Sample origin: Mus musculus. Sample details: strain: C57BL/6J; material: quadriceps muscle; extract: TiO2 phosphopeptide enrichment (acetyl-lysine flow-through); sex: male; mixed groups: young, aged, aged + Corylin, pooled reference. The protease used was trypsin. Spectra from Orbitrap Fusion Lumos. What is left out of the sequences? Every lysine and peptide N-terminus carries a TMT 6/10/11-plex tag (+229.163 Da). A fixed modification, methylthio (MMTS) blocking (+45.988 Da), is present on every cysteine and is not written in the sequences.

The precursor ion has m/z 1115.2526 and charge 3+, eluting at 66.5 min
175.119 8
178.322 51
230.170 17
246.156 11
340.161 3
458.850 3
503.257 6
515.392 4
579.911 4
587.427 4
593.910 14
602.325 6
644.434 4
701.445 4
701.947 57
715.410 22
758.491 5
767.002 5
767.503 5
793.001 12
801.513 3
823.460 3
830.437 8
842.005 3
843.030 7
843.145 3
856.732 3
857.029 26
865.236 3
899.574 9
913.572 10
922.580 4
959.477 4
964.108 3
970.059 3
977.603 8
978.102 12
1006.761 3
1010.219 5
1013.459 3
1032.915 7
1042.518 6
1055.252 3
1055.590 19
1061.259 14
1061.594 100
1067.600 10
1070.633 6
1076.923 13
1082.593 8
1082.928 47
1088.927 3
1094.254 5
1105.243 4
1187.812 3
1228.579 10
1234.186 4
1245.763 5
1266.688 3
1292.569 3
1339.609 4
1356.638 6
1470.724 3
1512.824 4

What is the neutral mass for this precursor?
3342.736 Da, found by subtracting 1.00728 from the m/z and multiplying the difference by 3.

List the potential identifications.
KKLETDIS(+79.97)QIQGEM(+15.99)EDIVQEAR
Match confidence: 99%

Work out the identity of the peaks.
175.119 -> y1, 230.170 -> intact tag, 246.156 -> y2, 503.257 -> y4, 587.427 -> b1, 593.910 -> b4 2+, 602.325 -> y5, 644.434 -> b5 2+, 701.947 -> b6 2+, 715.410 -> y6, 758.491 -> b7 2+, 793.001 -> b8-H3PO4 2+, 830.437 -> y7, 857.029 -> b9-H3PO4 2+, 913.572 -> b10-H3PO4 2+, 959.477 -> y8, 977.603 -> b11-H3PO4 2+, 978.102 -> b11-H3PO4 2+ isotope, 1042.518 -> y9-CH4SO, 1070.633 -> b13-H3PO4 2+, 1082.593 -> precursor-H3PO4 3+, 1228.579 -> y11-CH4SO, 1292.569 -> y11, 1356.638 -> y12-CH4SO

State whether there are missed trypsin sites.
2 missed, following K1 and K2.

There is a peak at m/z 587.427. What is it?
m/z 587.427 = b1; the first residue (K), charge 1+.

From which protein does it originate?
Myosin-2 (Myh2, G3UW82), residues 1735 to 1756; number of other genes with the same peptide: 2.

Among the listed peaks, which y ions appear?
y1, y2, y4, y5, y6, y7, y8 and y11.